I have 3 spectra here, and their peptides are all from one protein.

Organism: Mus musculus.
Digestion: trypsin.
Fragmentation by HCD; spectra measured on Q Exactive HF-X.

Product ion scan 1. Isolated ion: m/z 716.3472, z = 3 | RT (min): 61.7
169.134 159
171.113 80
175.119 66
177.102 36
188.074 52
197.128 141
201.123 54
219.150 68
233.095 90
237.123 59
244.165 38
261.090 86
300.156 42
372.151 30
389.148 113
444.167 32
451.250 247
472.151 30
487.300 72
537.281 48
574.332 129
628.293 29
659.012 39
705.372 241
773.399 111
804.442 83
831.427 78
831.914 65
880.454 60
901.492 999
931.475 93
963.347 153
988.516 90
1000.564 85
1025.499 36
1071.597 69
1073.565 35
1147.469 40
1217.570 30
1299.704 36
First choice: MEQMNDVDLAVPVMSPSRK
Chance of being right: 99%
Next best: n/a
Fragment ions: 169.13 is internal VP-CO, 171.11 is internal AV, 197.13 is internal VP, 233.10 is a2, 261.09 is b2, 300.16 is internal DLA, 389.15 is b3, 451.25 is y8²⁺, 487.30 is y4, 574.33 is y5, 705.37 is y6, 804.44 is y7, 901.49 is y8, 963.35 is b8, 1000.56 is y9, 1071.60 is y10, 1147.47 is b10, 1299.70 is y12

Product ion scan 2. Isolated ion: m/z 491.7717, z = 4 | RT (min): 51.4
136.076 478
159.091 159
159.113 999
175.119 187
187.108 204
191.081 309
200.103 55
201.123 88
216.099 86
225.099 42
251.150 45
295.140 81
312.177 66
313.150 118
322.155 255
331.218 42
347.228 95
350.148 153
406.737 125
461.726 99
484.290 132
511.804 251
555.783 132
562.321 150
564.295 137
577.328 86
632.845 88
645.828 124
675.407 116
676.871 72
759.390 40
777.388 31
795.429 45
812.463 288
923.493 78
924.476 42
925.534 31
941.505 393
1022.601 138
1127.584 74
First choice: LSPSQVAQMPLHLHLHR
Chance of being right: 99%
Next best: n/a
Fragment ions: 175.12 is y1, 201.12 is b2, 295.14 is internal PSQ-H2O, 312.18 is y2, 313.15 is internal PSQ, 406.74 is y6²⁺, 511.80 is y8²⁺, 562.32 is y4, 577.33 is y9²⁺, 632.85 is y10-NH3²⁺, 675.41 is y5, 676.87 is y11²⁺, 795.43 is y6-NH3, 812.46 is y6, 1022.60 is y8

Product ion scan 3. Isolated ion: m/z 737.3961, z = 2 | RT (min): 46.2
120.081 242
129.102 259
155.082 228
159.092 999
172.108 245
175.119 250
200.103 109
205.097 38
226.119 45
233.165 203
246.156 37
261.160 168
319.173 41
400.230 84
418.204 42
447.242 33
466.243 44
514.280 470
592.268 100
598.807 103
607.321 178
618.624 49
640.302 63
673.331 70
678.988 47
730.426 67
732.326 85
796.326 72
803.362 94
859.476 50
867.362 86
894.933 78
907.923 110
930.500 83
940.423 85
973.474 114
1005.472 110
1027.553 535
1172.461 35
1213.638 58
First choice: FLWPAETTKPQR
Chance of being right: 99%
Next best: n/a
Fragment ions: 120.08 is immonium F, 159.09 is immonium W, 175.12 is y1, 226.12 is internal PQ, 233.17 is a2, 261.16 is b2, 400.23 is y3, 447.24 is b3, 514.28 is y9²⁺, 598.81 is y10-NH3²⁺, 607.32 is y10²⁺, 730.43 is y6, 930.50 is y8, 1027.55 is y9, 1213.64 is y10

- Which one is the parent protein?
  Mitochondrial mRNA pseudouridine synthase Rpusd3 (Rpusd3, Q14AI6).

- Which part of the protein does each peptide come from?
  MEQMNDVDLAVPVMSPSRK (185-203), FLWPAETTKPQR (269-280), LSPSQVAQMPLHLHLHR (293-309).

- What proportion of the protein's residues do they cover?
  Together they cover 48 out of 344 residues (14%).